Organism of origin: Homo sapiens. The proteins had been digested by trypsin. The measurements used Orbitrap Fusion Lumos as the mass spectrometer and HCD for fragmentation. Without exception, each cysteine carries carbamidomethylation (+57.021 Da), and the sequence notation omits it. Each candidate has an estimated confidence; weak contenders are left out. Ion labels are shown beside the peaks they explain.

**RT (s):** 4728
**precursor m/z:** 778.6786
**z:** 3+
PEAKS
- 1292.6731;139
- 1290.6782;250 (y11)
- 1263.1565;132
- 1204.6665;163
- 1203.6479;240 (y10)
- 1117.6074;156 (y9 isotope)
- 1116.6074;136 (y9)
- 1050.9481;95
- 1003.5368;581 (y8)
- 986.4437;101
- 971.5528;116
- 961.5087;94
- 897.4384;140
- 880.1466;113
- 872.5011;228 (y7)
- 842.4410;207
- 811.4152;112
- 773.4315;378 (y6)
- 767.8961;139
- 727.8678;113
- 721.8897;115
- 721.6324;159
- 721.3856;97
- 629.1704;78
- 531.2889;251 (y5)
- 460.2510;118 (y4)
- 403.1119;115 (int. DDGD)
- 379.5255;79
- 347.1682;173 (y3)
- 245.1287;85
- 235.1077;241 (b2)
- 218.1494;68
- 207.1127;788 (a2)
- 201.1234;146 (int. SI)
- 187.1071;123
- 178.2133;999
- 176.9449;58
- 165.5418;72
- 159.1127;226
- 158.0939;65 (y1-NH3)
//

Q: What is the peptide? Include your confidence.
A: AYEDDGDDYSSIMVK(+114.04)ALGDR
Posterior probability: 0.99

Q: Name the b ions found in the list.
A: b2.